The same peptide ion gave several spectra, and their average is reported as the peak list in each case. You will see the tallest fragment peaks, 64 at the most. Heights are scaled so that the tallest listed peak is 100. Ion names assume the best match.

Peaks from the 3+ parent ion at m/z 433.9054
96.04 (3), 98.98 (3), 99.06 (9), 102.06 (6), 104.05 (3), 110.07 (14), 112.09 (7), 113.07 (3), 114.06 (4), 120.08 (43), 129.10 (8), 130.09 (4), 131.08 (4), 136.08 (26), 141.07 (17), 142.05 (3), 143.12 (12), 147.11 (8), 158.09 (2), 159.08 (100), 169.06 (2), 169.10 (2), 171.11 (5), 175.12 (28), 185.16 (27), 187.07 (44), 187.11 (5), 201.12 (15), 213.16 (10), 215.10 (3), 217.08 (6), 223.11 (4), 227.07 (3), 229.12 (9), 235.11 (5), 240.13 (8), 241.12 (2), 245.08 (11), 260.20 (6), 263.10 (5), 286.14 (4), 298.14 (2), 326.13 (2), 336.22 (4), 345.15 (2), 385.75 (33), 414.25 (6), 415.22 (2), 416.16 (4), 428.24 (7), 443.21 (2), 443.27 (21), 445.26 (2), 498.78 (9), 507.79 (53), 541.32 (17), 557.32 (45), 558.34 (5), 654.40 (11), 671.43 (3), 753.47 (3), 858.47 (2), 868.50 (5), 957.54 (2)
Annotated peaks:
175.12: y1 +R
445.26: y3 +NR
671.43: y5 +IL
336.22: y5++
385.75: y6++ +V
443.27: y7++ +D
507.79: y8++ +E
557.32: y9++ +V
187.07: b2 +DA
286.14: b3 +V
158.09: y1-NH3
541.32: y4-NH3
654.40: y5-NH3
753.47: y6-NH3
868.50: y7-NH3
498.78: y8-H2O++
169.06: b2-H2O
159.08: a2
143.12: AV-CO internal
171.11: AV internal
185.16: VI-CO internal
187.11: DV-CO internal
201.12: VE-CO internal
213.16: VI internal
215.10: DV internal
217.08: ED-CO internal
227.07: ED-H2O internal
229.12: VE internal
245.08: ED internal
443.21: VEDV internal
102.06: immonium E
112.09: immonium R-NH3
Potential peptides: {"DAVEDVILNRR": "near certain, 99%"}
PTMs: none
Chemical formula: C54H94N18O19
Calculated mass: 1298.6943 Da
Matched intensity: 70%
From protein: Methionine synthase (metH, P13009)
Residues: 614-624
Residues whose order the peaks leave open: D1-A2, N9-R10

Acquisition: Source organism: Escherichia coli. How were the ions fragmented? By HCD.